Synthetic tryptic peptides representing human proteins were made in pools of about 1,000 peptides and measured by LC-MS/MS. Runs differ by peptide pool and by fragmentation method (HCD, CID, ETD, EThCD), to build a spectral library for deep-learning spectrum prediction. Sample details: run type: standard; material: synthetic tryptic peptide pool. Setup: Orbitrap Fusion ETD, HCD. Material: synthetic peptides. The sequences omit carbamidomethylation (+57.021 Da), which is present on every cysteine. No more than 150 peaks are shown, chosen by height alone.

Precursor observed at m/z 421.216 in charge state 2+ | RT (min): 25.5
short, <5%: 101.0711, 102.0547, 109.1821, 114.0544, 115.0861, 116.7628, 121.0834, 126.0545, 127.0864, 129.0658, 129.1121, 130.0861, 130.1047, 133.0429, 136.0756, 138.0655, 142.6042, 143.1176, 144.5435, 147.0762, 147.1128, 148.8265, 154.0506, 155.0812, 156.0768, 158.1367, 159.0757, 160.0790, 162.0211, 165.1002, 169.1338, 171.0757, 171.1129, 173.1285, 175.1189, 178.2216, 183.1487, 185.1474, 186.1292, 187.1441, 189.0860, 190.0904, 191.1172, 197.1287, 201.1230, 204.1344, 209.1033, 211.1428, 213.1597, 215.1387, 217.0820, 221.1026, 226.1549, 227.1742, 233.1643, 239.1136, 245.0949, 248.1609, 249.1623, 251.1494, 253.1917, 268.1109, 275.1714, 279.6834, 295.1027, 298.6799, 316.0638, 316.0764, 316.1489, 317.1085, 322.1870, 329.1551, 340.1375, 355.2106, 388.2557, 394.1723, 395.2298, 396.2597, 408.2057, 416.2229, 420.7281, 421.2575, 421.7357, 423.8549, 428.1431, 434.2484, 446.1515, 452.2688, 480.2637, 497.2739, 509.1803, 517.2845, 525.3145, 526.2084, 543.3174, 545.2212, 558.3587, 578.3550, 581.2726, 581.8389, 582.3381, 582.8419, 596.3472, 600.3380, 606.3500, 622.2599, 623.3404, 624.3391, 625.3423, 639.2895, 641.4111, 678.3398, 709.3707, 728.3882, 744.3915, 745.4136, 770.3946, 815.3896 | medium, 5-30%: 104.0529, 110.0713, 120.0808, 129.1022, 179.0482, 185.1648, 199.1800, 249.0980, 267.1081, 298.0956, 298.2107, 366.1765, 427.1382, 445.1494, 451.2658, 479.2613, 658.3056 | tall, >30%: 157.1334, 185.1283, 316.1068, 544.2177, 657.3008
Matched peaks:
E immonium 102.05
H immonium 110.07
C(cam) immonium 133.04
a2 157.13
a2 13C 158.14
y1 179.05
b2 185.13
int LV-CO 185.16
b2 13C 186.13
int LL-CO 199.18
int LV 213.16
int LL 227.17
int EH-CO 239.11
int EH-H2O 249.10
int EH 267.11
int EH 13C 268.11
y2-H2O 298.10
b3 298.21
y2 316.11
y2 13C 317.11
y5++ 329.16
int VEH 366.18
y3-H2O 427.14
y3-H2O 13C 428.14
y3 445.15
y3 13C 446.15
int LVEH 479.26
int LVEH 13C 480.26
y4-H2O 526.21
y4 544.22
y4 13C 545.22
y5-H2O 639.29
y5 657.30
y5 13C 658.31
Call: ALLVEHC (prob. 0.99)
PTMs: only the fixed ones
Molecular formula: C36H60N10O11S
Calculated monoisotopic mass: 840.4164 Da
Intensity explained: 74%
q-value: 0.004
Measured neutral mass: 840.417 Da
Termini: one end was not made by the enzyme
Stretches of unproven order: A1-L2